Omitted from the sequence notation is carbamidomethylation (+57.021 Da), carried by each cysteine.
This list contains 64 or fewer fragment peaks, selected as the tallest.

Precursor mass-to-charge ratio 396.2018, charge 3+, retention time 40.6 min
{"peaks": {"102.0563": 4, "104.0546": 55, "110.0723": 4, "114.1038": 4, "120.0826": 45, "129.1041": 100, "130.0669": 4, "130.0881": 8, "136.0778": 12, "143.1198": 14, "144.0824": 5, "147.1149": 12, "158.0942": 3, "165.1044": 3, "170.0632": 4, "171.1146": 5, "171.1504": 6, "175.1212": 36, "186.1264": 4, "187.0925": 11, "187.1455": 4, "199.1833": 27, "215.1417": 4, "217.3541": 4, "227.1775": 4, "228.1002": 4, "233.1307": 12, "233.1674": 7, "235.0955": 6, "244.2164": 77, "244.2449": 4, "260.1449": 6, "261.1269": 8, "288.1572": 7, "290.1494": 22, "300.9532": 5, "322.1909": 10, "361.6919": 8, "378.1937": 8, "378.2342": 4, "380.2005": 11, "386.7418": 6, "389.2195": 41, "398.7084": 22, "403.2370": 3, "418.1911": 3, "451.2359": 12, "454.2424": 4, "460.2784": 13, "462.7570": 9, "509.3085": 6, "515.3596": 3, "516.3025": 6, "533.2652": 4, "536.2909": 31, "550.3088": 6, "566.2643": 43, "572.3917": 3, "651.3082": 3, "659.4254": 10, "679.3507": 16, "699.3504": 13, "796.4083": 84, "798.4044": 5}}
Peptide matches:
1. MMKPYFVDR, 99%
Mods: none
Formula: C54H83N13O13S2
Calculated monoisotopic mass: 1185.5675 Da
Mass error: +13.5 ppm
Intensity explained: 46%
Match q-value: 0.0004
From protein: Penicillin-binding transpeptidase domain-containing protein (RAK27_15890, A0AAW9JX02)
Position in protein: 463-471
Taxon: Carnobacterium maltaromaticum
Fragment matches: [(175.1212, "y_1"), (290.1494, "y_2"), (389.2195, "y_3"), (536.2909, "y_4"), (699.3504, "y_5"), (796.4083, "y_6"), (398.7084, "y_6++"), (462.7570, "y_7++"), (651.3082, "b_5"), (158.0942, "y_1-NH3"), (454.2424, "y_7-NH3++"), (187.0925, "b_3-H2O++"), (235.0955, "a_2"), (233.1307, "internal-PY-CO"), (260.1449, "internal-MK"), (261.1269, "internal-PY"), (104.0546, "immonium M"), (120.0826, "immonium F"), (136.0778, "immonium Y")]

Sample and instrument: Sample conditions: material: bacterial cells; medium: meat simulation medium; time: exponential growth phase. The sample was digested using trypsin. Note that the data were acquired on Q Exactive HF-X with HCD fragmentation.